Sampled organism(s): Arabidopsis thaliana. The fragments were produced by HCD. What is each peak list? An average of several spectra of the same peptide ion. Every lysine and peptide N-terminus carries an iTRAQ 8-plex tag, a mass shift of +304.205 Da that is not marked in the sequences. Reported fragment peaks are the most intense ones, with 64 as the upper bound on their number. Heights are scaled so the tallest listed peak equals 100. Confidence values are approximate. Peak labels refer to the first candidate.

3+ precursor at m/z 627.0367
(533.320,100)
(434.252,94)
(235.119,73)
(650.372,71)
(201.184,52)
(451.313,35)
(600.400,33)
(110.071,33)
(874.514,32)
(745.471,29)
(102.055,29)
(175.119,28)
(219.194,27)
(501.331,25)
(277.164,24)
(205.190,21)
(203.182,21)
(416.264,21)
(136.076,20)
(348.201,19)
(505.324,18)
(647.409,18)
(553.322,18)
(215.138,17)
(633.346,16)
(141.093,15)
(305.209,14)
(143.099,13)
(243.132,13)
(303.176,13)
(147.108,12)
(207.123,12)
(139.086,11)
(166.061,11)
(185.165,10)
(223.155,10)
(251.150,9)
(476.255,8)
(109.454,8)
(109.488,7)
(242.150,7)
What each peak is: 175.119 is y1 +R; 303.176 is y2 +Q; 416.264 is y3 +I; 553.322 is y4 +H; 277.164 is y4(2+); 650.372 is y5 +P; 434.252 is b1 +E; 533.320 is b2 +V; 745.471 is b4 +LV; 874.514 is b5 +E; 633.346 is y5-NH3; 505.324 is a2; 207.123 is internal-PH-CO; 215.138 is internal-EL-CO; 223.155 is internal-HI-CO; 235.119 is internal-PH; 242.150 is internal-IQ; 243.132 is internal-EL; 251.150 is internal-HI; 348.201 is internal-LPH; 476.255 is internal-PHIQ; 102.055 is immonium E; 110.071 is immonium H; 305.209 is cleaved tag
Peptide: EVLVELELPHIQR
Confidence: high
Modifications: only the fixed ones; Molecular formula: C78[13C]7H143N22[15N]O24; Monoisotopic mass: 1878.0882 Da; Intensity explained: 68%